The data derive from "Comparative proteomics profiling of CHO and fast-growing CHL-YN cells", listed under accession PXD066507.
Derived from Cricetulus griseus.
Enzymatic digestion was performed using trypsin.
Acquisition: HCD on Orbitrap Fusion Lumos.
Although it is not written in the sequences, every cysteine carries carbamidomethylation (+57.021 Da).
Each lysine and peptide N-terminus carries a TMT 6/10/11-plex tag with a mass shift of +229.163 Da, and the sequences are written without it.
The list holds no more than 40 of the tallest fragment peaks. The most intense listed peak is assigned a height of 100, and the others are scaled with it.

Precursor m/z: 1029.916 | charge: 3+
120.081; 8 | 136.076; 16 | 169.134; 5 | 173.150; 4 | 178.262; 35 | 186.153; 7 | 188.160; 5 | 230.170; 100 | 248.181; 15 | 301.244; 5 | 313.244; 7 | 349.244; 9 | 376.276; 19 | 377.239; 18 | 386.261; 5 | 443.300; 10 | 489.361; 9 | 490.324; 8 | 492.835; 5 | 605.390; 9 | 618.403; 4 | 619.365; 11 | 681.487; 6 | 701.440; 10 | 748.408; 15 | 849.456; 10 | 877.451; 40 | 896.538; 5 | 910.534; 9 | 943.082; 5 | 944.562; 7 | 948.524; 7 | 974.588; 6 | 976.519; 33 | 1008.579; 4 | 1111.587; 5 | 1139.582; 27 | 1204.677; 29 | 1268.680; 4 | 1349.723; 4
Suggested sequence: FLEEEVYPLLKPYGSVM[Oxidation]ELK
Assignment confidence: confident
Close rivals: none
Elemental formula: C137[13C]12H234N25[15N]3O39S | Calculated mass: 3086.7222 Da | Backbone bonds with an ion: 12 of 19 | Neutral mass: 3086.726 Da | Order taken from the database: P8-L9, L10-K11, P12-M17
Peak assignments: 120.08 imm. F | 136.08 imm. Y | 230.17 intact tag | 349.24 a1 | 376.28 y1 | 377.24 b1 | 489.36 y2 | 490.32 b2 | 618.40 y3 | 619.37 b3 | 681.49 int PLLK | 701.44 y4-CH4SO | 748.41 b4 | 849.46 a5 | 877.45 b5 | 910.53 b11++ | 944.56 y7-CH4SO | 948.52 a6 | 976.52 b6 | 1008.58 parent-CH4SO+++ | 1111.59 a7 | 1139.58 b7 | 1204.68 y9-CH4SO | 1268.68 y9 | 1349.72 b9